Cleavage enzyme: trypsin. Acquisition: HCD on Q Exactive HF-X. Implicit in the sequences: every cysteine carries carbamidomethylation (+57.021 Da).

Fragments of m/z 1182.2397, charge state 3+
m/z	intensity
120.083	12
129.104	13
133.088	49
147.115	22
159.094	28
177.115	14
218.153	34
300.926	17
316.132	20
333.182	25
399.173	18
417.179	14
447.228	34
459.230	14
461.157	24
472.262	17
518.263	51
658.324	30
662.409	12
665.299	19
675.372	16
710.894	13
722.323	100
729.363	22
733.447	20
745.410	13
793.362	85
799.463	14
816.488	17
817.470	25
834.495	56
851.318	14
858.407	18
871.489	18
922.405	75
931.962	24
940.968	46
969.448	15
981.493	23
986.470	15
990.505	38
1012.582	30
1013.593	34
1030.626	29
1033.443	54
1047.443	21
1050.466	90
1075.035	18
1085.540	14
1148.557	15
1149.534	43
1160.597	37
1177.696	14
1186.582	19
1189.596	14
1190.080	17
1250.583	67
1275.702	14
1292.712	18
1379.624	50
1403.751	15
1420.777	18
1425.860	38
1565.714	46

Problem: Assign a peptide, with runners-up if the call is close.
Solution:
  QLGIHIATPVFDGASEEDVWETVQEAGM[+15.9949]ANDAK | 0.99

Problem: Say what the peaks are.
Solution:
imm. F	120.083
y_1-H2O	129.104
y_1	147.115
imm. W	159.094
y_2	218.153
WE internal	316.132
y_3	333.182
y_4	447.228
PVFD internal	459.230
SEED internal	461.157
y_5	518.263
y_7-CH4SO	658.324
b_6	662.409
y_6	665.299
b_13++	675.372
b_14++	710.894
y_7	722.323
y_8-CH4SO	729.363
b_7	733.447
b_15-H2O++	745.410
y_8	793.362
b_8-H2O	816.488
b_8-NH3	817.470
b_8	834.495
y_9-CH4SO	858.407
y_9	922.405
b_18-H2O++	931.962
b_18++	940.968
b_19-H2O++	981.493
y_10-CH4SO	986.470
b_19++	990.505
b_10-NH3	1013.593
b_10	1030.626
y_10-NH3	1033.443
y_10	1050.466
b_20-NH3++	1075.035
y_11-CH4SO	1085.540
y_11	1149.534
b_11	1177.696
y_12-CH4SO	1186.582
b_22-H2O++	1189.596
b_22-NH3++	1190.080
y_12	1250.583
b_12-NH3	1275.702
b_12	1292.712
y_13	1379.624
b_14-NH3	1403.751
b_14	1420.777
y_14	1565.714

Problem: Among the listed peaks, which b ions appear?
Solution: b6, b7, b8, b10, b11, b12, b13, b14, b18 and b19.